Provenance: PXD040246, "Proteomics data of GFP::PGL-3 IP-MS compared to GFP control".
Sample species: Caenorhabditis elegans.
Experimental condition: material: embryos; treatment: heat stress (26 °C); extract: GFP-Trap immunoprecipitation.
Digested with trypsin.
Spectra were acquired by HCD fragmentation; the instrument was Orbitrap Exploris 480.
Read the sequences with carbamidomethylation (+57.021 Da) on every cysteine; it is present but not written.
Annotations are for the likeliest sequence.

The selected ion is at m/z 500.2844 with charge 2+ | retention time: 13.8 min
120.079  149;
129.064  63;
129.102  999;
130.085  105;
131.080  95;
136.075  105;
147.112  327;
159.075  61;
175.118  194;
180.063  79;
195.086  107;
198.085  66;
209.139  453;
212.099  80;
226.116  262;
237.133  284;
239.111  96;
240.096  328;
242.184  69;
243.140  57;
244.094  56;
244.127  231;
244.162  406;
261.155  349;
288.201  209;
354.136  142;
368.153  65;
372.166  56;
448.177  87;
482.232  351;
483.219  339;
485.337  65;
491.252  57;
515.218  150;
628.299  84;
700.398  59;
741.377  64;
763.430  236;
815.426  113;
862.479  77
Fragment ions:
m/z 147.11: y1
m/z 244.16: y2
m/z 485.34: y4
m/z 763.43: y6
m/z 862.48: y7
m/z 237.13: b2
m/z 515.22: b4
m/z 628.30: b5
m/z 129.10: y1-H2O
m/z 130.09: y1-NH3
m/z 209.14: a2
m/z 136.08: Imm-Y
Top hit: HVYDLKPK
Probability correct: 99%
Modifications: none
Theoretical neutral mass: 998.5549 Da
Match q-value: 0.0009
Protein match: Nucleolar GTP-binding protein 1 (nog-1, O44411)
Residues: 659-666
Taxon: Caenorhabditis elegans
Observed mass: 998.554 Da